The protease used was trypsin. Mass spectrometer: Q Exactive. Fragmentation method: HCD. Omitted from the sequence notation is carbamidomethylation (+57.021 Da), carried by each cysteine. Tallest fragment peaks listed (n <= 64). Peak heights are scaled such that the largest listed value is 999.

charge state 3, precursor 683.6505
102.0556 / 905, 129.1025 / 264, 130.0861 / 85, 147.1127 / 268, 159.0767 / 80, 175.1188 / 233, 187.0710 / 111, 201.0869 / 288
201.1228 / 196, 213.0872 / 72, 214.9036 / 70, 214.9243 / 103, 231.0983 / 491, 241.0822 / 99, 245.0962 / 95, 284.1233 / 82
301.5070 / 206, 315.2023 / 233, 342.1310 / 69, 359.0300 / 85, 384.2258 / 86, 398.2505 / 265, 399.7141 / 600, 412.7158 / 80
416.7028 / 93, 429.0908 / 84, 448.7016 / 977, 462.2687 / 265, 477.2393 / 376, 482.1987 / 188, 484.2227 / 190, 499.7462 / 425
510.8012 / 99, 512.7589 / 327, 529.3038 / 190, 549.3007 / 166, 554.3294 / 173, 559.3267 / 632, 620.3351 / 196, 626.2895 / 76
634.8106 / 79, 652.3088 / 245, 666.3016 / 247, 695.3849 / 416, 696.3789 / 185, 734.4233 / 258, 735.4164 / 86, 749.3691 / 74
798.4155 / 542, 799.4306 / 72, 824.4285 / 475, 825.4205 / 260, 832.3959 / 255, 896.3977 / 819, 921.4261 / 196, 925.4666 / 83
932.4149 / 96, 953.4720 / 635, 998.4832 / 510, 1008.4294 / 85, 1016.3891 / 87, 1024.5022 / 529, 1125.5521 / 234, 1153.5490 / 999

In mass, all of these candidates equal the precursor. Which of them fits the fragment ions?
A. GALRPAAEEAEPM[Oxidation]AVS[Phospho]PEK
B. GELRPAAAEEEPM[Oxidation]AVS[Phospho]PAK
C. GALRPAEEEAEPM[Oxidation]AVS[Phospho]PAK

Answer: C
Number of matched b and y ions: 2 for A, 11 for B and 15 for C.

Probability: 0.99
Ion assignments:
* 147.1127 = y1
* 315.2023 = y3
* 482.1987 = y4
* 652.3088 = y6
* 896.3977 = y8
* 448.7016 = y8(2+)
* 398.2505 = b4
* 695.3849 = b7
* 824.4285 = b8
* 412.7158 = b8(2+)
* 953.4720 = b9
* 477.2393 = b9(2+)
* 1024.5022 = b10
* 512.7589 = b10(2+)
* 1153.5490 = b11
* 129.1025 = y1-H2O
* 130.0861 = y1-NH3
* 201.1228 = y2-NH3
* 384.2258 = y4-H3PO4
* 554.3294 = y6-H3PO4
* 798.4155 = y8-H3PO4
* 832.3959 = y8-CH4SO
* 399.7141 = y8-H3PO4(2+)
* 416.7028 = y8-CH4SO(2+)
* 499.7462 = y10-H3PO4(2+)
* 1125.5521 = a11
* 201.0869 = internal AE
* 245.0962 = internal PM[Oxidation]
* 102.0556 = immonium E